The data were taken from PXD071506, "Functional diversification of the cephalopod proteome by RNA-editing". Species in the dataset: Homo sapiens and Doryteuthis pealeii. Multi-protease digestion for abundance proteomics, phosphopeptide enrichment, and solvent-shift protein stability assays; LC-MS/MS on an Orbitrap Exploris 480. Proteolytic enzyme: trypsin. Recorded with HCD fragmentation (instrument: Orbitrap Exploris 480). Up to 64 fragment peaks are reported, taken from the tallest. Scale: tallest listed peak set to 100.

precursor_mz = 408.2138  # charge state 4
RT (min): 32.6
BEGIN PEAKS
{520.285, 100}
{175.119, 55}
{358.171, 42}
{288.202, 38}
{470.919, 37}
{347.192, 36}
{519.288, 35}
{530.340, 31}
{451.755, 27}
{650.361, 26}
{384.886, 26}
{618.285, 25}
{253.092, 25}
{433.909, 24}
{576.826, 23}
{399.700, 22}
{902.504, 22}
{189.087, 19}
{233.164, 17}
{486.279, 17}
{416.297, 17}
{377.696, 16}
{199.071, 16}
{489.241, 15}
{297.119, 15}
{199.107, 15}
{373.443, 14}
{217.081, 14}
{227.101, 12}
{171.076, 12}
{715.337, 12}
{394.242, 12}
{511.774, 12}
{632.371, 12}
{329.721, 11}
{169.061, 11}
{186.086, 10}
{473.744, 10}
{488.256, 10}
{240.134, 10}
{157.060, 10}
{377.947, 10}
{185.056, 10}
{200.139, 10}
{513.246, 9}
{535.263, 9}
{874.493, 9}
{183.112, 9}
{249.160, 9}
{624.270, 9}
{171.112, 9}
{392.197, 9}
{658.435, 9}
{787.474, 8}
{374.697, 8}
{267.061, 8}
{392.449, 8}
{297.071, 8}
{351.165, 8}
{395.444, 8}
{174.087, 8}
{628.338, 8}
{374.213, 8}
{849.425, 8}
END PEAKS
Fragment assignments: 520.285 is y8++, 175.119 is y1, 288.202 is y2, 347.192 is y8+++, 530.340 is y4, 451.755 is y7++, 650.361 is y10++, 384.886 is y9+++, 253.092 is internal HD, 433.909 is y10+++, 576.826 is y9++, 902.504 is y7, 189.087 is internal SE-CO, 416.297 is y3, 199.071 is internal SE-H2O, 217.081 is internal SE, 394.242 is y6++, 511.774 is y8-NH3++, 329.721 is y5++, 185.056 is b2-NH3, 200.139 is y3-NH3++, 513.246 is internal FLHD, 658.435 is y5, 787.474 is y6, 174.087 is a2
Proposed peptides:
  NSEFLHDEKNKLR	0.99
Calculated mass: 1628.8271 Da
Intensity explained: 53%
Observed mass: 1628.826 Da
Order not shown by the fragments: N1-E3